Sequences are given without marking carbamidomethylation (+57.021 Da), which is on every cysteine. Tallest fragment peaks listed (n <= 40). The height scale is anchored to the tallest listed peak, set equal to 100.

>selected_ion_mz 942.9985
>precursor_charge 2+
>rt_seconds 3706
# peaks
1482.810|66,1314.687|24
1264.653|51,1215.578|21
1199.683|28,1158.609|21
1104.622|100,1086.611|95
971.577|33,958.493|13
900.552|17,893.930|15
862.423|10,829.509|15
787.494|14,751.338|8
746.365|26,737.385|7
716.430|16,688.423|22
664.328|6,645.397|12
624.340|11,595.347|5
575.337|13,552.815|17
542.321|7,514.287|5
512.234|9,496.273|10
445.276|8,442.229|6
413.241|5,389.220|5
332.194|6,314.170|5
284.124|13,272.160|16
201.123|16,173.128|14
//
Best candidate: VTSDPADIDAALASILGGAK
Estimated confidence: 99%
Competing matches: nothing close
Elemental formula: C81H137N21O30 | Calculated mass: 1883.9840 Da | Precursor error: -0.8 ppm | Matched intensity: 46% | Bond coverage: 11 of 19 | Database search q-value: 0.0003 | Order taken from the database: V1-T2, S3-D4, P5-D7, S14-I15, G17-K20
Peak identities:
  173.128 a2
  201.123 b2
  272.160 internal-LAS
  284.124 internal-DPA
  332.194 y4
  445.276 y5
  512.234 internal-PADID
  645.397 y7
  716.430 y8
  829.509 y9
  900.552 y10
  971.577 y11
  1086.611 y12
  1199.683 y13
  1482.810 y16

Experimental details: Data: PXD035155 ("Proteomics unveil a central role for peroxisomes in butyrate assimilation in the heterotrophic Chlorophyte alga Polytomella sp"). The sample comes from Polytomella sp. SAG 198.80. Sample conditions: strain: SAG 198.80; material: cells; medium: HBP medium with butyrate (1 gC/L); time: exponential growth phase. Enzymatic digestion was performed using trypsin. Tandem mass spectra were obtained on Q Exactive HF.